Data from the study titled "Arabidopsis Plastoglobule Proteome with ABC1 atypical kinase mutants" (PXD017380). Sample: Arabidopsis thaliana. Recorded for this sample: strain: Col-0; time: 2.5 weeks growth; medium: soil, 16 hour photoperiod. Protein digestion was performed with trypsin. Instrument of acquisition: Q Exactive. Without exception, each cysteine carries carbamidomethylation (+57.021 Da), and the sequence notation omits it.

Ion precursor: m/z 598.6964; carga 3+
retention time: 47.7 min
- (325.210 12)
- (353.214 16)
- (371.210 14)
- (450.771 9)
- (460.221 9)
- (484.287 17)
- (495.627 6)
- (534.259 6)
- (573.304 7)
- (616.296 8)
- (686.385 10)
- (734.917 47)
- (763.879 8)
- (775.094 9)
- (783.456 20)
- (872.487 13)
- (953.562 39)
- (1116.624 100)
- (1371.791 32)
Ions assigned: 371.210: y3 | 484.287: y4 | 783.456: y6 | 953.562: y8 | 1116.624: y9 | 1371.791: y12 | 686.385: y12^2+ | 734.917: y13^2+ | 573.304: internal PAAIYG
Peptide call: LVIPAAIYGLWILSHK (90%)
Formula: C89H140N20O19 | Monoisotopic mass: 1793.0604 Da | Share of listed intensity explained: 75% | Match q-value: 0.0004